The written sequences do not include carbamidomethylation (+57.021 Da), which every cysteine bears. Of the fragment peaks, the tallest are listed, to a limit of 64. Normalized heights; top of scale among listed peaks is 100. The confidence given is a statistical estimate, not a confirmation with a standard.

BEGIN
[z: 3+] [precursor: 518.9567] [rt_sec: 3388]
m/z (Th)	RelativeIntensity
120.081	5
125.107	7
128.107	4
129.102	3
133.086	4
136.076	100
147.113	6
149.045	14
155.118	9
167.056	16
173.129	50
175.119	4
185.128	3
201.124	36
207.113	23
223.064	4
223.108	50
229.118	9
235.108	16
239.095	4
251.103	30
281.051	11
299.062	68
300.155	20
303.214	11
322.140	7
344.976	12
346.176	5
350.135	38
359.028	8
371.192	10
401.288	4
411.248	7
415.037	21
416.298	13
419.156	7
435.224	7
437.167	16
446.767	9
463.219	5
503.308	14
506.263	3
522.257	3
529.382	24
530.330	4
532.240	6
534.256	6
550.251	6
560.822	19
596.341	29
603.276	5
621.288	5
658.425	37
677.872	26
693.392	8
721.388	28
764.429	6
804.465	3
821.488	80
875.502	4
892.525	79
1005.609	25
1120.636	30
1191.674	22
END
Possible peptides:
- LSYADLAYEILRK	99%
Chemical formula: C72H115N17O21; Theoretical neutral mass: 1553.8453 Da; Mass error: +1.9 ppm; Matched intensity: 79%; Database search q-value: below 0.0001; From protein: Threonine synthase (thrC, Q0K9F9); Order not shown by the fragments: none
Labelled peaks: y1-H2O = 129.102 | imm. Y = 136.076 | y1 = 147.113 | a2 = 173.129 | internal-LA = 185.128 | b2 = 201.124 | internal-YA-CO = 207.113 | internal-SY-CO = 223.108 | internal-DL = 229.118 | internal-YA = 235.108 | internal-SY = 251.103 | internal-ADL = 300.155 | y2 = 303.214 | internal-SYA = 322.140 | b3-H2O = 346.176 | internal-YAD = 350.135 | internal-ADLA = 371.192 | y6++ = 411.248 | y3 = 416.298 | b4 = 435.224 | internal-SYAD = 437.167 | y7++ = 446.767 | internal-YADL = 463.219 | y8++ = 503.308 | a5 = 522.257 | y4 = 529.382 | b5-H2O = 532.240 | b5 = 550.251 | y9++ = 560.822 | y10++ = 596.341 | y5 = 658.425 | y11++ = 677.872 | y12++ = 721.388 | y6-NH3 = 804.465 | y6 = 821.488 | y7-NH3 = 875.502 | y7 = 892.525 | y8 = 1005.609 | y9 = 1120.636 | y10 = 1191.674

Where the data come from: Sample from Cupriavidus necator H16. Cleavage enzyme: trypsin. Fragment spectra were generated by HCD and measured on Q Exactive HF.